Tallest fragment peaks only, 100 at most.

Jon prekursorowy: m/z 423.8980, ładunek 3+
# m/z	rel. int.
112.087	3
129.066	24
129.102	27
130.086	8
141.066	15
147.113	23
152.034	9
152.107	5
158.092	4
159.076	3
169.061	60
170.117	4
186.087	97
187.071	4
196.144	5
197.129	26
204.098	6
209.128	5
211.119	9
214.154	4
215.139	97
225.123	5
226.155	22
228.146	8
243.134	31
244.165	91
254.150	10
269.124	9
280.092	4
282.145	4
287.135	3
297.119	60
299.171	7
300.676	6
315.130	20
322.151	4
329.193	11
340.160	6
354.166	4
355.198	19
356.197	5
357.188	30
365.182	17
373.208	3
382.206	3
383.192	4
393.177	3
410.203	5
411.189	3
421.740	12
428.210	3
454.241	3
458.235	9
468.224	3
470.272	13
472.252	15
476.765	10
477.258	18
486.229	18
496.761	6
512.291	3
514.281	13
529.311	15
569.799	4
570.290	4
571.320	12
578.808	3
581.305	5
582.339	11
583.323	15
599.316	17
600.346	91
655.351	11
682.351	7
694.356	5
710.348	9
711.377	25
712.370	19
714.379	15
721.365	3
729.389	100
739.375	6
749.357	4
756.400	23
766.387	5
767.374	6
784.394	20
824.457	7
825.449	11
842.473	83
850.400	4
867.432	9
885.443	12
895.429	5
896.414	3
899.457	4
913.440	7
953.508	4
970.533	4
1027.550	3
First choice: LEGQLEAREPK
Confidence in the match: 99%
Modified residues: none | Chemical formula: C54H92N16O19 | Error: -0.2 ppm | Bond coverage: 9 of 10 | Measured neutral mass: 1268.672 Da | Order not fixed by the main ion series: L1-E2
Fragment annotation: 729.39 is y6, 186.09 is int. GQ, 215.14 is a2, 600.35 is y5, 244.17 is y2, 842.47 is y7, 297.12 is int. EGQ-H2O, 169.06 is int. EG-H2O, 243.13 is b2, 357.19 is int. EAR, 129.10 is y1-H2O, 711.38 is y6-H2O, 147.11 is y1, 226.16 is y2-H2O, 315.13 is int. EGQ, 355.20 is y3-H2O, 477.26 is y8-NH3(2+), 486.23 is int. EARE, 583.32 is y5-NH3, 529.31 is y4, 514.28 is y9(2+), 470.27 is int. LEAR, 421.74 is y7(2+), 582.34 is y5-H2O, 825.45 is y7-NH3, 476.77 is y8-H2O(2+), 130.09 is y1-NH3, 228.15 is int. AR, 299.17 is int. GQL, 824.46 is y7-H2O, 300.68 is y5(2+), 356.20 is y6-H2O(2+), 225.12 is b2-H2O, 410.20 is b4-H2O, 569.80 is y10-H2O(2+), 953.51 is y8-NH3, 570.29 is y10-NH3(2+), 158.09 is int. GQ-CO, 187.07 is int. EG, 282.15 is b3-H2O, 970.53 is y8, 454.24 is int. AREP, 1027.55 is y9, 428.21 is b4, 112.09 is Imm-R-NH3, 373.21 is y3, 159.08 is int. EG-CO, 411.19 is b4-NH3

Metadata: Sample details: run type: standard. MS/MS fragmentation: HCD. These are synthetic peptides, not a digest.